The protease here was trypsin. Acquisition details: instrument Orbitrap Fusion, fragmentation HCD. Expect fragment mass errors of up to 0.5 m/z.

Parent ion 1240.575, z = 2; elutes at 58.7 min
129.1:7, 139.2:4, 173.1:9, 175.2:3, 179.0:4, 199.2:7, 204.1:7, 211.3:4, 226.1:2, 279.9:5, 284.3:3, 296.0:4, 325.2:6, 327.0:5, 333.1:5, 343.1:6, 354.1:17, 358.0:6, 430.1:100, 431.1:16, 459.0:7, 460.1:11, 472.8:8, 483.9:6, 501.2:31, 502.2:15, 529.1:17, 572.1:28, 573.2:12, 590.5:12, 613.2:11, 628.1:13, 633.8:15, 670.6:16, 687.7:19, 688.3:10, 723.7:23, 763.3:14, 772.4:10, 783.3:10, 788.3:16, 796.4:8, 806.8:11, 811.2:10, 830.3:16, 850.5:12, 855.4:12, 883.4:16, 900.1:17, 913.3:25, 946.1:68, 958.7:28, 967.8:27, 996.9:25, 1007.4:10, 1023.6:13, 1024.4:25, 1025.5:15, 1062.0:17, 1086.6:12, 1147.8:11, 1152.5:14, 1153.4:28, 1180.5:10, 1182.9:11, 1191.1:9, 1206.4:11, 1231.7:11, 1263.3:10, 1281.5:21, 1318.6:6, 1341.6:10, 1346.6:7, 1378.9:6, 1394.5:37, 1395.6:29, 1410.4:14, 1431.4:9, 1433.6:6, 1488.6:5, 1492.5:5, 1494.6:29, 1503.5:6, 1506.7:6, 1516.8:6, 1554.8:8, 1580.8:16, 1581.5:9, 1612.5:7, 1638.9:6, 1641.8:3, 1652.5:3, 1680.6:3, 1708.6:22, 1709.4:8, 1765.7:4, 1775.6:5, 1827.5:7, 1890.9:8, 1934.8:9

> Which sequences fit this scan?
SLGSDSPQGASVLEQSSYDAAPEGK (prob. 99%)

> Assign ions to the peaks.
204.1 y2, 333.1 y3, 430.1 y4, 501.2 y5, 572.1 y6, 850.5 y8, 1024.4 y10, 1152.5 y11, 1281.5 y12, 1394.5 y13, 1580.8 y15, 1708.6 y17, 967.8 y19++, 460.1 b5, 772.4 b8, 900.1 b10, 1086.6 b12, 129.1 y1-H2O, 1007.4 y10-NH3, 327.0 b4-H2O, 529.1 b6-H2O, 811.2 b9-H2O, 883.4 b10-NH3, 1775.6 b18-H2O, 1890.9 b19-H2O, 173.1 a2, 1765.7 a18, 1231.7 parent-H2O++, 431.1 y4 isotope, 573.2 y6 isotope, 1025.5 y10 isotope, 1395.6 y13 isotope, 1709.4 y17 isotope

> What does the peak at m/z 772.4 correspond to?
The identity of the m/z 772.4 peak is b8: the first 8 residues (SLGSDSPQ), charge 1+.

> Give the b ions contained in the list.
b5, b8, b10 and b12.

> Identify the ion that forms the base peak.
At m/z 430.1 the ion is y4, which denotes the last 4 residues (PEGK), charge 1+.

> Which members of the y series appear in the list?
y2, y3, y4, y5, y6, y8, y10, y11, y12, y13, y15, y17 and y19.